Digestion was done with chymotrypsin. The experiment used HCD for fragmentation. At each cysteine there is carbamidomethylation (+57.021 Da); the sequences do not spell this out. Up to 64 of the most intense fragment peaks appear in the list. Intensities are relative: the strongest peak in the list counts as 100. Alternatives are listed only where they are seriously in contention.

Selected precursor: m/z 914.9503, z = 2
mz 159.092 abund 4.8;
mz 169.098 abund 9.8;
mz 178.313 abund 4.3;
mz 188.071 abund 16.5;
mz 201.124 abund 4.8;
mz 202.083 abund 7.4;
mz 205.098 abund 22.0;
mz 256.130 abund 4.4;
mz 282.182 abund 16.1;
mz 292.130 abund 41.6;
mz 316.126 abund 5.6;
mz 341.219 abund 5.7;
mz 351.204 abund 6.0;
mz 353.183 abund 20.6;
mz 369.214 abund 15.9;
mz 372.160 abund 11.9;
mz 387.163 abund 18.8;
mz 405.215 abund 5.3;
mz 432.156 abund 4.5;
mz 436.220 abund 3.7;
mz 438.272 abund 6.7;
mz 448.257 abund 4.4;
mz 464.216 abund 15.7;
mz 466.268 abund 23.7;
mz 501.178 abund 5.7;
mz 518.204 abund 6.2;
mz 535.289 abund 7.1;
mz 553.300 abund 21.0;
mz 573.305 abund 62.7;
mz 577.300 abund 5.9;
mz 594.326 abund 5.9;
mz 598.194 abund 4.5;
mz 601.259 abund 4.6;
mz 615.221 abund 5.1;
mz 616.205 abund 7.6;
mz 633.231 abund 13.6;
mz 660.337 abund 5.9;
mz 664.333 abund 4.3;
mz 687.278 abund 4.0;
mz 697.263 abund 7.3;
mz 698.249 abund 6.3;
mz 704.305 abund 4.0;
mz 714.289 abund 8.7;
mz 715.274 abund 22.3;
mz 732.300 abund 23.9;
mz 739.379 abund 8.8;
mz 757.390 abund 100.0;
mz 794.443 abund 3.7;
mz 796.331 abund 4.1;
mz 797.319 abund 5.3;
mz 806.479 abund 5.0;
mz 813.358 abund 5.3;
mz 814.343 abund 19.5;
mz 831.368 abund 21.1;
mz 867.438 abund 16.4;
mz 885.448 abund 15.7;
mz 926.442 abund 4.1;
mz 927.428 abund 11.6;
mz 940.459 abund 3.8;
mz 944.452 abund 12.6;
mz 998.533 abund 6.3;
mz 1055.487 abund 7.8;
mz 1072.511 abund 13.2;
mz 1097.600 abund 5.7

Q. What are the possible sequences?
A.
1. NSNAMDVVLQPSPALSW	firm

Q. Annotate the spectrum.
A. 159.092 (imm. W); 169.098 (int PA); 201.124 (int LS); 202.083 (b2); 205.098 (y1); 256.130 (int SPA); 282.182 (int PAL); 292.130 (y2); 316.126 (b3); 341.219 (int VLQ); 353.183 (int PSPA); 369.214 (int SPAL); 387.163 (b4); 405.215 (y3); 432.156 (int NAMD); 438.272 (int VLQP); 466.268 (int PSPAL); 501.178 (b5-NH3); 518.204 (b5); 553.300 (int PSPALS); 573.305 (y5); 615.221 (b6-H2O); 616.205 (b6-NH3); 633.231 (b6); 660.337 (y6); 704.305 (a7); 714.289 (b7-H2O); 715.274 (b7-NH3); 732.300 (b7); 739.379 (y7-H2O); 757.390 (y7); 813.358 (b8-H2O); 814.343 (b8-NH3); 831.368 (b8); 867.438 (y8-H2O); 885.448 (y8); 926.442 (b9-H2O); 927.428 (b9-NH3); 944.452 (b9); 998.533 (y9); 1055.487 (b10-NH3); 1072.511 (b10); 1097.600 (y10)